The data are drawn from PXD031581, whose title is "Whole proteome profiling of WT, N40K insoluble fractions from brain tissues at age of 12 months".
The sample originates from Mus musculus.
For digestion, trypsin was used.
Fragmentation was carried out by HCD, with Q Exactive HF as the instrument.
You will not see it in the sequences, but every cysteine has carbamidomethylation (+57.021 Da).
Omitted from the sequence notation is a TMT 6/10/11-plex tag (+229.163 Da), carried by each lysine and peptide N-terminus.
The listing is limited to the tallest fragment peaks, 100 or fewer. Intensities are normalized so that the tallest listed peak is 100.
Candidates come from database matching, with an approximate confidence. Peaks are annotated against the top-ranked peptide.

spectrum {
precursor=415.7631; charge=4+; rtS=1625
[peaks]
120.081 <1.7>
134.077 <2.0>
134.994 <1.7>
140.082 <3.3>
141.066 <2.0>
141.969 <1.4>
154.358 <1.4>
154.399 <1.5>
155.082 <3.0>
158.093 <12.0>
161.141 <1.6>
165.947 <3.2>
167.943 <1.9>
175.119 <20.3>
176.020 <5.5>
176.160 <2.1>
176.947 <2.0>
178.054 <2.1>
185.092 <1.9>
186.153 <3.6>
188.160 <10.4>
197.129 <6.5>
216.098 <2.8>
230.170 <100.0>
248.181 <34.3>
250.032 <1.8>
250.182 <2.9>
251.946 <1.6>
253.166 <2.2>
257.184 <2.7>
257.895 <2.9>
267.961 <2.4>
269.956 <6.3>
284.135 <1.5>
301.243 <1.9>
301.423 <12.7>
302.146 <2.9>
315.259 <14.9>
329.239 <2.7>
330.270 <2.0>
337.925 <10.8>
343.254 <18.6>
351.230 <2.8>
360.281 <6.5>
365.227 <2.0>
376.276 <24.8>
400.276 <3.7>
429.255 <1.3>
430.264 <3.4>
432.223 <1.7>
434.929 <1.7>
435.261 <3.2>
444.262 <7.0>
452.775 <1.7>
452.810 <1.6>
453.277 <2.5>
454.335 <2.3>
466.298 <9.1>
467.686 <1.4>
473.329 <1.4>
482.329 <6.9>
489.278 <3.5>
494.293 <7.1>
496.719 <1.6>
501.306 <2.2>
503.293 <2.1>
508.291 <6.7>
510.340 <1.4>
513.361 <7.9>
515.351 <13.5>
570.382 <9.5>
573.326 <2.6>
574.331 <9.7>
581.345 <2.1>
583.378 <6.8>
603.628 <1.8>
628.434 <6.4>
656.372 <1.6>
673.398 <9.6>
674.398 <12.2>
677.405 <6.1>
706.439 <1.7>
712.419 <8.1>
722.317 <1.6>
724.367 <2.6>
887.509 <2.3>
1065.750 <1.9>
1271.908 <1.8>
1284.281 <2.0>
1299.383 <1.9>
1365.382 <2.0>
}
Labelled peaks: 230.170 cleaved tag | 250.182 b2++ | 315.259 a1 | 343.254 b1 | 365.227 b4++ | 376.276 y1 | 444.262 b6++ | 466.298 y6++ | 482.329 b2-NH3 | 508.291 b7++ | 515.351 y2-NH3 | 581.345 y8++ | 583.378 b3-NH3 | 628.434 y3-NH3 | 712.419 b4-NH3 | 887.509 b6
Best match: IRTEASQIRK, probability 99%
Calculated monoisotopic mass: 1659.0197 Da
Explained intensity: 43%
Cleavages seen: 6 of 9
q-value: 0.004
Species: Mus musculus
Measured neutral mass: 1659.023 Da